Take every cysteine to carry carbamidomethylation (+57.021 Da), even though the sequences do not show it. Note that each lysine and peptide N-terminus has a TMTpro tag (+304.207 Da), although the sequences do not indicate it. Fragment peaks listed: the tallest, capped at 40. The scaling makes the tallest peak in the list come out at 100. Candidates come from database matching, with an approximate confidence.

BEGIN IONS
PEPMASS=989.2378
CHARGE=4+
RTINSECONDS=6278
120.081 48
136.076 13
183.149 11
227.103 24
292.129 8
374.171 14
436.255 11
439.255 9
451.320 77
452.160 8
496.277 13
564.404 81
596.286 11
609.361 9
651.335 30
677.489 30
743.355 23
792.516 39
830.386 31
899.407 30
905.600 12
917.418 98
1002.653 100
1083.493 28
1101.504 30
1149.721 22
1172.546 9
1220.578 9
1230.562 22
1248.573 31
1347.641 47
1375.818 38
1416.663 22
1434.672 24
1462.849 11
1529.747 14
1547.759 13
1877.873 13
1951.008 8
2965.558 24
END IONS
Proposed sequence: MCFSSPSFVSISNECYQYSPEFPLDILK
ID confidence: 0.99
Competing matches: nothing close
Chemical formula: C167[13C]14H271N35[15N]4O53S3; Calculated mass: 3952.9223 Da; Backbone bonds with an ion: 20 of 27; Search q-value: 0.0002; Protein match: Ryanodine receptor 2 (Ryr2, B0LPN4); Residues: 1755-1782; Organism: Rattus norvegicus; Order taken from the database: P6-S7, S12-E14, C15-Y18, P20-E21
Interpreted peaks:
120.081 imm(F)
136.076 imm(Y)
227.103 int. PE
292.129 int. YQ
374.171 int. PEF
436.255 b1
439.255 int. PLDI
451.320 y1
452.160 int. CYQ
564.404 y2
596.286 b2
677.489 y3
743.355 b3
792.516 y4
830.386 b4
899.407 b5-H2O
905.600 y5
917.418 b5
1002.653 y6
1083.493 b7-H2O
1101.504 b7
1149.721 y7
1220.578 a8
1230.562 b8-H2O
1248.573 b8
1347.641 b9
1375.818 y9
1416.663 b10-H2O
1434.672 b10
1462.849 y10
1529.747 b11-H2O
1547.759 b11
1877.873 b14

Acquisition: The analysed material came from Rattus norvegicus. Experimental condition: material: hippocampus; time: aged (70 weeks old at start); tmt mix: ethanol gavage and water gavage rats; fraction: 9. Peptides were generated by digestion with trypsin. For these measurements the instrument was Q Exactive HF.